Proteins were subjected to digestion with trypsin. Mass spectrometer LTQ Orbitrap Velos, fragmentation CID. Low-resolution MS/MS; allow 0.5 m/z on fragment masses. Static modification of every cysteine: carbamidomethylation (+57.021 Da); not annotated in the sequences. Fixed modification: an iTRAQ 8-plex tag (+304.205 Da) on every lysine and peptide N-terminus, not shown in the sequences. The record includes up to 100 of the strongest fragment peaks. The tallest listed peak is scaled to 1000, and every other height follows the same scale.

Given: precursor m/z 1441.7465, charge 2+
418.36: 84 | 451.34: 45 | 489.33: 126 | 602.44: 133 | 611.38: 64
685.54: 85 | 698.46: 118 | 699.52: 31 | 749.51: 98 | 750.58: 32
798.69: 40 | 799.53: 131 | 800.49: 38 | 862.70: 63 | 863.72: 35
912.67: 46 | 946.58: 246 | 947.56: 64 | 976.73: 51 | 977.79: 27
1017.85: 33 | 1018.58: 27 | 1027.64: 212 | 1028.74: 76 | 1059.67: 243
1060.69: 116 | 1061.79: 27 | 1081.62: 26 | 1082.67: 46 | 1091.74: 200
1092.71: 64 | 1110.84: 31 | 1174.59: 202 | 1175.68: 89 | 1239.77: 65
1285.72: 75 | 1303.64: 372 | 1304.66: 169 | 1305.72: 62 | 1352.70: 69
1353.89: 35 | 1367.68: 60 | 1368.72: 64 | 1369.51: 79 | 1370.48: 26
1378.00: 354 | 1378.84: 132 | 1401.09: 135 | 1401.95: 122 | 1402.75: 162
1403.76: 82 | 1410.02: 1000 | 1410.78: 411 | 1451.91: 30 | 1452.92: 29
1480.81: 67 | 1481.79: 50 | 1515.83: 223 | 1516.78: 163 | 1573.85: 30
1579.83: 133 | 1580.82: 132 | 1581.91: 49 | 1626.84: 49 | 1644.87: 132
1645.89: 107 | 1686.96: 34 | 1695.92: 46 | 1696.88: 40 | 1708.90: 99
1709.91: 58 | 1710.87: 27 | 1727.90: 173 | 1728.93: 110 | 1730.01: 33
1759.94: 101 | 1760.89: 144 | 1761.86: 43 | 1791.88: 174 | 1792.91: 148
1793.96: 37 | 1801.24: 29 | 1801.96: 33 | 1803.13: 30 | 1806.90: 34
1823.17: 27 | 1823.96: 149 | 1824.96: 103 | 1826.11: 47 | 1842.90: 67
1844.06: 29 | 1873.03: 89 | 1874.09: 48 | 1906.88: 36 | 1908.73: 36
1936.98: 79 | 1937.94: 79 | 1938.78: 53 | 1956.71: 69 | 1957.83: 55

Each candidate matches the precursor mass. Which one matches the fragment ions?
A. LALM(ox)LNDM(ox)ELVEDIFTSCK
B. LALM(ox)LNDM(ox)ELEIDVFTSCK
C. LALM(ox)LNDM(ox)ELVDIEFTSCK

A
Matched b and y fragment ions: 26 for A, 20 for B and 22 for C.

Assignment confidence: almost certain
Ion assignments: b1 at 418.36, y1 at 451.34, b2 at 489.33, b3 at 602.44, y2 at 611.38, y3 at 698.46, y3 isotope at 699.52, b4 at 749.51, b4 isotope at 750.58, y4 at 799.53, y4 isotope at 800.49, b5 at 862.70, b5 isotope at 863.72, y5 at 946.58, y5 isotope at 947.56, b6 at 976.73, b6 isotope at 977.79, y6 at 1059.67, y6 isotope at 1060.69, b7 at 1091.74, b7 isotope at 1092.71, y7 at 1174.59, y7 isotope at 1175.68, y8-H2O at 1285.72, y8 at 1303.64, y8 isotope at 1304.66, b9 at 1367.68, b9 isotope at 1368.72, y9 at 1402.75, y9 isotope at 1403.76, b10 at 1480.81, b10 isotope at 1481.79, y10 at 1515.83, y10 isotope at 1516.78, b11 at 1579.83, b11 isotope at 1580.82, y11-H2O at 1626.84, y11 at 1644.87, y11 isotope at 1645.89, b12 at 1708.90, b12 isotope at 1709.91, y12 at 1791.88, y12 isotope at 1792.91, b13-NH3 at 1806.90, b13 at 1823.96, b13 isotope at 1824.96, y13 at 1906.88, b14 at 1936.98, b14 isotope at 1937.94